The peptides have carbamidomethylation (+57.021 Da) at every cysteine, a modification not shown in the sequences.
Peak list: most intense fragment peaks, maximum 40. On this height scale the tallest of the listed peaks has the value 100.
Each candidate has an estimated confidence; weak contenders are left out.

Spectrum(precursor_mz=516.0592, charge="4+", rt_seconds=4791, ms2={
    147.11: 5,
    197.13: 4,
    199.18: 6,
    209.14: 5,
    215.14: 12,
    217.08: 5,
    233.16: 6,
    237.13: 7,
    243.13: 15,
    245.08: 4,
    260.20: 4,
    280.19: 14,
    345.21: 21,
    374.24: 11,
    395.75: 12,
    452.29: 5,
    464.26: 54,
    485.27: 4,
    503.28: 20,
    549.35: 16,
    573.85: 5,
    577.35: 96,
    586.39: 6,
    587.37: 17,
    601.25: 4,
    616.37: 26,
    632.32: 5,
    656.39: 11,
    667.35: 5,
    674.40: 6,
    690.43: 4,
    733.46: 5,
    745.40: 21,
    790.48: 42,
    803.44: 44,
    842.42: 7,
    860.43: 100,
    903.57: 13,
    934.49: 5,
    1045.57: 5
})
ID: FIRAVSELELLGFIKPTK
Reliability: 99%
Alternative assignments: none in contention
PTMs: none
Calculated mass: 2060.2034 Da
Error: +2.1 ppm
Protein match: Origin recognition complex subunit 3 (ORC3, Q9UBD5)
Position in protein: 680-697
Organism: Homo sapiens
Residues the ladder does not order: F1-V5, L8-E9, I14-K15, P16-T17
Identified fragments: 147.11 [y1], 233.16 [a2], 345.21 [y3], 395.75 [y7^2+], 452.29 [y8^2+], 586.39 [y5], 587.37 [b5], 656.39 [b6-H2O], 674.40 [b6], 733.46 [y6], 790.48 [y7], 803.44 [b7], 903.57 [y8], 1045.57 [b9]

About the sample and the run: Derived from Homo sapiens. The proteins had been digested by trypsin. Fragmentation mode: HCD.